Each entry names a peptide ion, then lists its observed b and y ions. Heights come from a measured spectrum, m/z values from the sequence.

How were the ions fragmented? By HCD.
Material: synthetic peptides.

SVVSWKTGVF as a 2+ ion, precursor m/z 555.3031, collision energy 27
m/z:166.09 height:0.36 id:y1
m/z:187.11 height:1.00 id:b2
m/z:286.18 height:0.20 id:b3
m/z:373.21 height:0.05 id:b4
m/z:412.72 height:0.03 id:y7²⁺
m/z:462.25 height:0.20 id:y8²⁺
m/z:551.32 height:0.26 id:y5
m/z:737.40 height:0.36 id:y6
m/z:824.43 height:0.89 id:y7
m/z:845.45 height:0.07 id:b8
m/z:923.50 height:0.85 id:y8
m/z:944.52 height:0.13 id:b9

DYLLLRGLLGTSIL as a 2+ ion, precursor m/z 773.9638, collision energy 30
m/z:132.10 height:0.15 id:y1
m/z:245.19 height:0.44 id:y2
m/z:279.10 height:0.83 id:b2
m/z:332.22 height:0.08 id:y3
m/z:392.18 height:0.75 id:b3
m/z:472.78 height:0.11 id:b8²⁺
m/z:490.29 height:0.04 id:y5
m/z:505.27 height:0.24 id:b4
m/z:529.32 height:0.11 id:b9²⁺
m/z:557.83 height:0.07 id:b10²⁺
m/z:603.37 height:0.08 id:y6
m/z:608.36 height:0.03 id:b11²⁺
m/z:618.35 height:0.07 id:b5
m/z:774.45 height:0.69 id:b6
m/z:831.47 height:0.17 id:b7
m/z:929.58 height:0.20 id:y9
m/z:944.56 height:0.82 id:b8
m/z:1042.66 height:0.26 id:y10
m/z:1057.64 height:1.00 id:b9
m/z:1114.66 height:0.40 id:b10
m/z:1155.75 height:0.19 id:y11
m/z:1215.71 height:0.32 id:b11
m/z:1268.83 height:0.08 id:y12
m/z:1302.74 height:0.82 id:b12
m/z:1415.83 height:0.07 id:b13

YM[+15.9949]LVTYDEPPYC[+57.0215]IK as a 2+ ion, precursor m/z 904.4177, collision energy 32
m/z:147.11 height:0.03 id:y1
m/z:260.20 height:0.03 id:y2
m/z:311.11 height:0.86 id:b2
m/z:420.23 height:0.12 id:y3
m/z:424.19 height:0.52 id:b3
m/z:523.26 height:0.07 id:b4
m/z:583.29 height:0.02 id:y4
m/z:624.31 height:0.02 id:b5
m/z:680.34 height:0.12 id:y5
m/z:777.40 height:1.00 id:y6
m/z:906.44 height:0.17 id:y7
m/z:1021.47 height:0.14 id:y8
m/z:1184.53 height:0.15 id:y9
m/z:1285.58 height:0.39 id:y10
m/z:1384.65 height:0.13 id:y11
m/z:1497.73 height:0.13 id:y12

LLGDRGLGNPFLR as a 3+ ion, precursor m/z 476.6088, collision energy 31
m/z:175.12 height:0.04 id:y1
m/z:227.18 height:0.04 id:b2
m/z:266.67 height:0.05 id:y4²⁺
m/z:288.20 height:0.01 id:y2
m/z:435.27 height:0.02 id:y3
m/z:515.30 height:0.07 id:y9²⁺
m/z:532.32 height:0.09 id:y4
m/z:601.33 height:1.00 id:y11²⁺
m/z:657.87 height:0.45 id:y12²⁺
m/z:703.39 height:0.02 id:y6
m/z:782.45 height:0.02 id:b8
m/z:873.49 height:0.02 id:y8
m/z:896.49 height:0.03 id:b9

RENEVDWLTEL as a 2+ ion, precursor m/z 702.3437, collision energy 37
m/z:132.10 height:0.07 id:y1
m/z:261.14 height:0.03 id:y2
m/z:362.19 height:0.03 id:y3
m/z:400.19 height:0.01 id:b3
m/z:465.21 height:0.01 id:b7²⁺
m/z:529.24 height:0.13 id:b4
m/z:572.28 height:0.02 id:b9²⁺
m/z:628.30 height:0.11 id:b5
m/z:743.33 height:1.00 id:b6
m/z:929.41 height:0.42 id:b7
m/z:1042.50 height:0.13 id:b8
m/z:1143.54 height:0.04 id:b9
m/z:1272.59 height:0.02 id:b10

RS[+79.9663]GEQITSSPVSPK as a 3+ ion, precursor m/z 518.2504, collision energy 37
m/z:147.11 height:0.12 id:y1
m/z:244.17 height:0.48 id:y2
m/z:264.16 height:0.08 id:y5²⁺
m/z:307.68 height:0.02 id:y6²⁺
m/z:319.62 height:0.03 id:b5²⁺
m/z:324.11 height:0.07 id:b2
m/z:331.20 height:0.36 id:y3
m/z:381.13 height:0.01 id:b3
m/z:426.68 height:0.07 id:b7²⁺
m/z:430.27 height:0.04 id:y4
m/z:510.17 height:0.36 id:b4
m/z:527.32 height:0.44 id:y5
m/z:614.35 height:0.24 id:y6
m/z:638.23 height:1.00 id:b5
m/z:701.38 height:0.46 id:y7
m/z:751.31 height:0.17 id:b6
m/z:802.43 height:0.43 id:y8
m/z:915.51 height:0.05 id:y9

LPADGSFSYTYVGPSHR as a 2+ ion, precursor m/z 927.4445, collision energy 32
m/z:175.12 height:0.23 id:y1
m/z:211.14 height:0.30 id:b2
m/z:282.18 height:0.08 id:b3
m/z:312.18 height:0.08 id:y2
m/z:397.21 height:0.16 id:b4
m/z:454.23 height:0.03 id:b5
m/z:496.26 height:0.23 id:y4
m/z:541.26 height:0.04 id:b6
m/z:553.28 height:1.00 id:y5
m/z:652.35 height:0.33 id:y6
m/z:729.34 height:0.03 id:y13²⁺
m/z:786.86 height:0.03 id:y14²⁺
m/z:815.42 height:0.43 id:y7
m/z:822.38 height:0.03 id:y15²⁺
m/z:870.90 height:0.59 id:y16²⁺
m/z:916.46 height:0.66 id:y8
m/z:1079.53 height:0.45 id:y9
m/z:1166.56 height:0.85 id:y10
m/z:1313.63 height:0.57 id:y11
m/z:1400.66 height:0.27 id:y12
m/z:1457.68 height:0.44 id:y13
m/z:1572.71 height:0.32 id:y14
m/z:1643.74 height:0.43 id:y15
m/z:1740.80 height:0.03 id:y16

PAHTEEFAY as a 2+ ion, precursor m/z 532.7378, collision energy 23
m/z:182.08 height:0.97 id:y1
m/z:253.12 height:0.39 id:y2
m/z:306.16 height:0.02 id:b3
m/z:333.15 height:0.04 id:b6²⁺
m/z:400.19 height:0.04 id:y3
m/z:406.68 height:0.27 id:b7²⁺
m/z:442.20 height:0.44 id:b8²⁺
m/z:529.23 height:0.01 id:y4
m/z:536.25 height:0.05 id:b5
m/z:665.29 height:0.19 id:b6
m/z:812.36 height:0.49 id:b7
m/z:883.39 height:1.00 id:b8

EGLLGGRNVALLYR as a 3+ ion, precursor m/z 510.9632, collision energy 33
m/z:175.12 height:0.08 id:y1
m/z:187.07 height:0.10 id:b2
m/z:300.16 height:0.06 id:b3
m/z:338.18 height:0.06 id:y2
m/z:451.27 height:0.11 id:y3
m/z:484.27 height:0.02 id:b10²⁺
m/z:531.31 height:0.09 id:y9²⁺
m/z:559.83 height:1.00 id:y10²⁺
m/z:564.35 height:0.16 id:y4
m/z:616.37 height:0.47 id:y11²⁺
m/z:635.39 height:0.12 id:y5
m/z:672.91 height:0.07 id:y12²⁺
m/z:701.42 height:0.06 id:y13²⁺
m/z:734.46 height:0.01 id:y6
m/z:848.50 height:0.02 id:y7

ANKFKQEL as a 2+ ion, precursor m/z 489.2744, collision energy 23
m/z:132.10 height:0.39 id:y1
m/z:186.09 height:0.25 id:b2
m/z:261.14 height:0.25 id:y2
m/z:396.73 height:0.44 id:y6²⁺
m/z:423.73 height:0.90 id:b7²⁺
m/z:453.76 height:0.47 id:y7²⁺
m/z:461.25 height:0.27 id:b4
m/z:517.30 height:0.21 id:y4
m/z:589.35 height:0.19 id:b5
m/z:664.37 height:1.00 id:y5
m/z:717.40 height:0.34 id:b6
m/z:792.46 height:0.53 id:y6

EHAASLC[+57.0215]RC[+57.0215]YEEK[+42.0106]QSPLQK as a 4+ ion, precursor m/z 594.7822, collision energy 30
m/z:147.11 height:0.50 id:y1
m/z:243.16 height:0.26 id:y4²⁺
m/z:267.11 height:0.56 id:b2
m/z:275.17 height:0.25 id:y2
m/z:286.67 height:0.08 id:y5²⁺
m/z:338.15 height:0.30 id:b3
m/z:388.26 height:0.08 id:y3
m/z:409.18 height:0.07 id:b4
m/z:435.76 height:0.17 id:y7²⁺
m/z:485.31 height:0.83 id:y4
m/z:496.22 height:0.09 id:b5
m/z:543.23 height:0.21 id:b9²⁺
m/z:572.34 height:1.00 id:y5
m/z:624.77 height:0.17 id:b10²⁺
m/z:631.27 height:0.06 id:b15³⁺
m/z:689.29 height:0.49 id:b11²⁺
m/z:700.40 height:0.52 id:y6
m/z:753.81 height:0.74 id:b12²⁺
m/z:838.86 height:0.20 id:b13²⁺
m/z:870.50 height:0.09 id:y7

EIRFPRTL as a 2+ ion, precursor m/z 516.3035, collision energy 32
m/z:132.10 height:0.16 id:y1
m/z:233.15 height:0.10 id:y2
m/z:243.13 height:0.06 id:b2
m/z:395.24 height:0.22 id:y6²⁺
m/z:399.24 height:0.07 id:b3
m/z:400.23 height:0.19 id:b6²⁺
m/z:450.76 height:0.21 id:b7²⁺
m/z:451.78 height:1.00 id:y7²⁺
m/z:486.30 height:0.28 id:y4
m/z:546.30 height:0.04 id:b4
m/z:633.37 height:0.24 id:y5

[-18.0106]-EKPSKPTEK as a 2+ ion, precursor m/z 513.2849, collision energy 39
m/z:147.11 height:0.42 id:y1
m/z:240.13 height:0.81 id:b2
m/z:276.16 height:0.14 id:y2
m/z:337.19 height:0.07 id:b3
m/z:377.20 height:0.10 id:y3
m/z:393.72 height:0.43 id:y7²⁺
m/z:474.26 height:1.00 id:y4
m/z:552.31 height:0.10 id:b5
m/z:602.35 height:0.18 id:y5
m/z:689.38 height:0.26 id:y6
m/z:786.44 height:0.72 id:y7